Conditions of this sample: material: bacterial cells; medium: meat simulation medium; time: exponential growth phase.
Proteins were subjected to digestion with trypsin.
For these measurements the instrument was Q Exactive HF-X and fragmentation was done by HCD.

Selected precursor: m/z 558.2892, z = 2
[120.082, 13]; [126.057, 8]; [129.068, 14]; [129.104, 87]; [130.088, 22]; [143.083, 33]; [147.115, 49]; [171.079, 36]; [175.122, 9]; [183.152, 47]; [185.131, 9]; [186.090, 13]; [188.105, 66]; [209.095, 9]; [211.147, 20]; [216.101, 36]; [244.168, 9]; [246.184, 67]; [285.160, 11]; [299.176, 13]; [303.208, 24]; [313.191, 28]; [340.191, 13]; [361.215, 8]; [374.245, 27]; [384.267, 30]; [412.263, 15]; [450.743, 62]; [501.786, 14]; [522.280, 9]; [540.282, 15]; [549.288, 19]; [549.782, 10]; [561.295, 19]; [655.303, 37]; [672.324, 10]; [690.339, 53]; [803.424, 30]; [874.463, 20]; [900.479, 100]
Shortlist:
1. NTPIEAEDVK - confident, 99%
Modifications: none; Formula: C47H78N12O19; Error: +11.8 ppm; Share of listed intensity explained: 69%; Termini: one end was not made by the enzyme
Interpreted peaks: 129.104 y1-H2O, 130.088 y1-NH3, 147.115 y1, 183.152 int. PI-CO, 188.105 a2, 211.147 int. PI, 216.101 b2, 246.184 y2, 285.160 a3, 340.191 int. PIE, 361.215 y3, 450.743 y8^2+, 549.288 parent-H2O^2+, 549.782 parent-NH3^2+, 561.295 y5, 655.303 int. PIEAED, 672.324 y6-H2O, 690.339 y6, 803.424 y7, 900.479 y8